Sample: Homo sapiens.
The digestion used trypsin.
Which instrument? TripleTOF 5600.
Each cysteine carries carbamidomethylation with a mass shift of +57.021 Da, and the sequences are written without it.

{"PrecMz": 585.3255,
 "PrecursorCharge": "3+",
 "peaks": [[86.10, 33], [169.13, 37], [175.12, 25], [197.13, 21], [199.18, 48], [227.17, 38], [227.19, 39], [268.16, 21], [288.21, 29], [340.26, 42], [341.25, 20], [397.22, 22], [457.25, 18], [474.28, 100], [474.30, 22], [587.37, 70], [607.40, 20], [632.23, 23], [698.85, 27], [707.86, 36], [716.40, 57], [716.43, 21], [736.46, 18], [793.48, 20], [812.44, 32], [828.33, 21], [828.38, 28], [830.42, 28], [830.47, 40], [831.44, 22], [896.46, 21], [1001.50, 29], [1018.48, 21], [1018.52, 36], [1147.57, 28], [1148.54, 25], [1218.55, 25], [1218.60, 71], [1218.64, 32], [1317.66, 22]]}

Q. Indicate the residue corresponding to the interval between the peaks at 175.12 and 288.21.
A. The two peaks differ by 113.09; this matches leucine or isoleucine (L/I), residue mass 113.08.

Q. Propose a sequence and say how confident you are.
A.
* LLIPVAEGMNEIWLR: 0.99

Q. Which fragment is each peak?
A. 474.28 y3+ | 1218.60 y10+ | 587.37 y4+ | 716.40 y5+ | 199.18 a2+ | 340.26 b3+ | 830.47 y6+ | 227.17 b2+ | 169.13 internal PV-CO | 707.86 y12++ | 1018.52 y8+ | 86.10 immonium L/I | 812.44 y6-H2O+ | 1001.50 y8-NH3+ | 288.21 y2+ | 1147.57 y9+ | 698.85 y12-H2O++ | 175.12 y1+ | 1317.66 y11+ | 197.13 internal PV | 793.48 b8+ | 736.46 b7+ | 457.25 y3-NH3+

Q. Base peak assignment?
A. The peak at m/z 474.28 is y3+: the last 3 residues (WLR), charge 1+.

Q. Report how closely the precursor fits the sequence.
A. Computed m/z 585.3272, giving -2.8 ppm error.

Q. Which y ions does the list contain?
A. y1, y2, y3, y4, y5, y6, y8, y9, y10, y11 and y12.